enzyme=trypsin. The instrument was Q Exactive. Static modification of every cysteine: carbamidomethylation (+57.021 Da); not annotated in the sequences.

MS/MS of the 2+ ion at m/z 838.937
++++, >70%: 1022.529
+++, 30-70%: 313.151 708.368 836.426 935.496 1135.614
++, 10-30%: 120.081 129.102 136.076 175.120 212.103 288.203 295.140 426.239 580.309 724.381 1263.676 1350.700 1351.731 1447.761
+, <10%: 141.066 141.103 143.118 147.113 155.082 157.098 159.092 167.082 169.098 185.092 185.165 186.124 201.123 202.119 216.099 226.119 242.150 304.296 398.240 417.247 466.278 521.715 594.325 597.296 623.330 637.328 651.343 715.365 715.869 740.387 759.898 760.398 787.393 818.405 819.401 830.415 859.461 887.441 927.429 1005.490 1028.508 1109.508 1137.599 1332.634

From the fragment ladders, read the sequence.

The neutral mass is 1675.859 Da for the 2+ precursor at m/z 838.937.

y series (read from the C-terminus; start 19.018, water plus a proton):
y1 175.120: +156.102 = R
y2 288.203: +113.083 = L/I
y3 417.247: +129.044 = E
y4 580.309: +163.062 = Y
y5 651.343: +71.034 = A
y6 708.368: +57.025 = G
y7 836.426: +128.058 = Q
y8 935.496: +99.070 = V
y9 1022.529: +87.033 = S
y10 1135.614: +113.085 = L/I
y11 1263.676: +128.062 = Q
y12 1350.700: +87.024 = S
y13 1447.761: +97.061 = P
MH+ exceeds the last y ion by 229.11, corresponding to a gap that fits Q + T (order open)

So far the sequence reads <229.11>PSQLSVQGAYELR, with masses in place of the unread parts. Leu and Ile weigh the same, so both are written L.

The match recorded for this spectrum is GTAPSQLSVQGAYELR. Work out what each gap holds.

229.11 Da is GTA, whose residues add up to 229.106.
Peptide mass: 1675.853 Da (calculated).

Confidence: 99%
Ion assignments: 1022.529 y9 | 836.426 y7 | 1135.614 y10 | 708.368 y6 | 935.496 y8 | 313.151 internal PSQ | 724.381 y13++ | 1447.761 y13 | 1350.700 y12 | 175.120 y1 | 295.140 internal PSQ-H2O | 288.203 y2 | 580.309 y4 | 136.076 imm Y | 1263.676 y11 | 212.103 b3-H2O | 819.401 y7-NH3 | 141.066 b2-H2O | 185.092 internal PS | 169.098 internal AP | 715.869 y13-NH3++ | 417.247 y3 | 651.343 y5 | 157.098 internal PS-CO | 141.103 internal AP-CO | 242.150 internal QL | 760.398 y14++ isotope | 216.099 internal SQ | 637.328 b7-H2O | 167.082 internal PS-H2O | 759.898 y14++ | 623.330 y11-H2O++ | 830.415 p-NH3++ | 201.123 internal LS | 1005.490 y9-NH3 | 202.119 a3